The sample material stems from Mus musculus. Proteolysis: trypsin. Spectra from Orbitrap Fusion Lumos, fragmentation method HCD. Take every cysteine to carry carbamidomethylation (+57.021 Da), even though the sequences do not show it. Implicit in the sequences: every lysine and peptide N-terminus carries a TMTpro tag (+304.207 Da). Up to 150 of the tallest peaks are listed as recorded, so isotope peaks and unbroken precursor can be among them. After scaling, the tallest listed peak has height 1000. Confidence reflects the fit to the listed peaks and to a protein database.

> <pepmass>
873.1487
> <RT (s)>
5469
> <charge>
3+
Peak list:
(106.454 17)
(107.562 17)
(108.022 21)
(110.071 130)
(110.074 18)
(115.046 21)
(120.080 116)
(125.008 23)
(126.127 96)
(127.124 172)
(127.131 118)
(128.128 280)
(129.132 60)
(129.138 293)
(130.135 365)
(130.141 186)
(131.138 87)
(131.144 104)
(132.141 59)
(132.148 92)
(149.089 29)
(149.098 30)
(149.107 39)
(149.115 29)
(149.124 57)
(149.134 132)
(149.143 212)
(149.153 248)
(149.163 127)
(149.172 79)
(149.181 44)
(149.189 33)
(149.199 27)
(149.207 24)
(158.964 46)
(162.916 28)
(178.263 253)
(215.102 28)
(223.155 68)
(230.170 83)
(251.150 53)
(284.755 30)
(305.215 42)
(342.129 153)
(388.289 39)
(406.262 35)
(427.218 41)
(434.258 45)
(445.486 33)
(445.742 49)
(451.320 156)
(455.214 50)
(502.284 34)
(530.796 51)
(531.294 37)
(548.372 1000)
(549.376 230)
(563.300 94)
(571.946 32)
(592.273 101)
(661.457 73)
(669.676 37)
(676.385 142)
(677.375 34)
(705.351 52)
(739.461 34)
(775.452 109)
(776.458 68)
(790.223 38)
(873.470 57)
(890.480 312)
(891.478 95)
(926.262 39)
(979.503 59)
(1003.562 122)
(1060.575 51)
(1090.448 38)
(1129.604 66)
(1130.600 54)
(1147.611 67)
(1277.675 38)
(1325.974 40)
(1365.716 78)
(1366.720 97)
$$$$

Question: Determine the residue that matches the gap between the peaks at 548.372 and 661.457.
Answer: With a residue mass of 113.084, leucine or isoleucine (L/I) matches the gap of 113.085.

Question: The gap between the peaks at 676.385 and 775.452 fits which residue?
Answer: A residue mass of 99.068, that of valine (V), matches the observed gap of 99.067.

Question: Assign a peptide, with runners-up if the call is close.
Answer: EEIVDIGSFAPEDIHIPK
Posterior probability: 99%

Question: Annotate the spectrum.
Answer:
mz,ion
110.07,imm. H
120.08,imm. F
126.13,tag reporter
127.12,tag reporter
127.13,tag reporter
128.13,tag reporter
129.13,tag reporter
129.14,tag reporter
130.14,tag reporter
130.14,tag reporter
131.14,tag reporter
131.14,tag reporter
132.14,tag reporter
132.15,tag reporter
215.10,VD internal
223.16,IH-CO internal
251.15,IH internal
305.22,tag ion
342.13,PED internal
406.26,a1
434.26,b1
451.32,y1
455.21,PEDI internal
548.37,y2
549.38,y2 isotope
563.30,b2
592.27,PEDIH internal
661.46,y3
676.39,b3
775.45,b4
776.46,b4 isotope
890.48,b5
891.48,b5 isotope
1003.56,b6
1060.58,b7
1129.60,b8-H2O
1130.60,b8-H2O isotope
1147.61,b8
1365.72,b10
1366.72,b10 isotope

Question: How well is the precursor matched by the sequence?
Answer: The mass error is -2.0 ppm, as the calculated m/z is 873.1505.

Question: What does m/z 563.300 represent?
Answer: For m/z 563.300, the assignment is b2: the first 2 residues (EE), charge 1+.

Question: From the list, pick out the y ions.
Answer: y1, y2 and y3.

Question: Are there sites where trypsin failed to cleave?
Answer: Missed cleavages: none.